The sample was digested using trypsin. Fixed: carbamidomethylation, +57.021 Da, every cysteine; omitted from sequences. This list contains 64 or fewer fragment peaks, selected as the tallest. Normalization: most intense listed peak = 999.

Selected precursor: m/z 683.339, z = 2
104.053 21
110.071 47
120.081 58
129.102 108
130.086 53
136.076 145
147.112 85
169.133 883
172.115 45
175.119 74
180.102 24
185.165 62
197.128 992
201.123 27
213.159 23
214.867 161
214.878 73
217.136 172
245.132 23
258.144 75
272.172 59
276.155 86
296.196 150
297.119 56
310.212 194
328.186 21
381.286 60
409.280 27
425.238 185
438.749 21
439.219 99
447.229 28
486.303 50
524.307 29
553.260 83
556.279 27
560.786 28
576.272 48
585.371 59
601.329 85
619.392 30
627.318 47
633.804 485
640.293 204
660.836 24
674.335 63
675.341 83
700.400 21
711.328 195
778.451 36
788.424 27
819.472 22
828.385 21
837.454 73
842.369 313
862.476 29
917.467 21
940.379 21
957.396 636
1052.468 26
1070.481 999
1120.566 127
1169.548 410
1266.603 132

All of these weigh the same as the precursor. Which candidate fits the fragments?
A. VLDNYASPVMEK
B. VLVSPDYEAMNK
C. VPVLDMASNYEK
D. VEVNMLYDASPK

C - VPVLDMASNYEK. The matched b and y ions number 6 for A, 4 for B, 16 for C and 4 for D.

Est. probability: 99%
Assignments: 104.05 Imm-M, 129.10 y1-H2O, 130.09 y1-NH3, 136.08 Imm-Y, 147.11 y1, 169.13 a2, 185.17 internal VL-CO, 197.13 b2, 213.16 internal VL, 258.14 y2-H2O, 276.16 y2, 296.20 b3, 310.21 internal PVL, 328.19 internal VLD, 381.29 a4, 409.28 b4, 425.24 internal PVLD, 439.22 y3, 524.31 b5, 553.26 y4, 556.28 internal PVLDM, 576.27 y10-H2O++, 627.32 internal PVLDMA, 633.80 y11++, 640.29 y5, 674.34 parent-H2O++, 711.33 y6, 842.37 y7, 957.40 y8, 1052.47 y9-H2O, 1070.48 y9, 1169.55 y10, 1266.60 y11